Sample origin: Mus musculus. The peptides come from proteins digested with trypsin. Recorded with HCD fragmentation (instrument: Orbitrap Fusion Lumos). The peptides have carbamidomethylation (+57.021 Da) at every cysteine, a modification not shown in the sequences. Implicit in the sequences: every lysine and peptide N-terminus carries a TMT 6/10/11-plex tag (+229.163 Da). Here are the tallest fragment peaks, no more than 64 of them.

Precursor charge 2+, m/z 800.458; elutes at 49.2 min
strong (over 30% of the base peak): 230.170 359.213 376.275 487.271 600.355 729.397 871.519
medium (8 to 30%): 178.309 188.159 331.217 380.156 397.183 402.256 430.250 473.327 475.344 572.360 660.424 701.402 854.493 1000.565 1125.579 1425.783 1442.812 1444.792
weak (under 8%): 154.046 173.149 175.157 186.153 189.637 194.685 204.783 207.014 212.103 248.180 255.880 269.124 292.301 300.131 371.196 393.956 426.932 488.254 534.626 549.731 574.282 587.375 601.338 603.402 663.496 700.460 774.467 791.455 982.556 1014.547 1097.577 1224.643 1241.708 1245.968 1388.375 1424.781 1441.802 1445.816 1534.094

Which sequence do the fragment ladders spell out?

At charge 2+, a precursor m/z of 800.458 gives a neutral mass of 1598.901 Da.

y series, C-terminal residue first, counted from water plus a proton (19.018):
y1 376.275: +357.257 = K(+229.16)
y2 475.344: +99.069 = V
y3 603.402: +128.058 = Q
y4 660.424: +57.022 = G
y5 774.467: +114.043 = N
y6 871.519: +97.052 = P
y7 1000.565: +129.046 = E
y 1241.708: +241.143 = tentatively L/I + Q, order unknown
How far from the last y ion to MH+? 358.20 = E with the terminal +229.16

Reading from the N-terminal end, the b series starts at a proton (1.007):
b1 359.213: +358.206 = E with the terminal +229.16
b2 430.250: +71.037 = A
b3 487.271: +57.021 = G
b4 600.355: +113.084 = L/I
b5 729.397: +129.042 = E
b 1125.579: +396.182 = a gap that this step does not resolve
b 1224.643: +99.064 = V
Remainder from the last b ion to MH+ minus water: 357.26 = K(+229.16)

Match = EAGIEPNGQVK, mass (calc.) = 1598.903 Da. The steps do not tell L from I, so the letters chosen there are not shown by the ladders.

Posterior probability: 0.99
Assignments: 212.103 internal-PN | 230.170 whole tag | 269.124 internal-PNG | 300.131 internal-NGQ | 331.217 a1 | 359.213 b1 | 376.275 y1 | 397.183 internal-PNGQ | 402.256 a2 | 430.250 b2 | 475.344 y2 | 487.271 b3 | 572.360 a4 | 600.355 b4 | 603.402 y3 | 660.424 y4 | 701.402 a5 | 729.397 b5 | 774.467 y5 | 791.455 p-H2O^2 | 854.493 y6-NH3 | 871.519 y6 | 982.556 y7-H2O | 1000.565 y7 | 1097.577 a9 | 1125.579 b9 | 1224.643 b10 | 1241.708 y10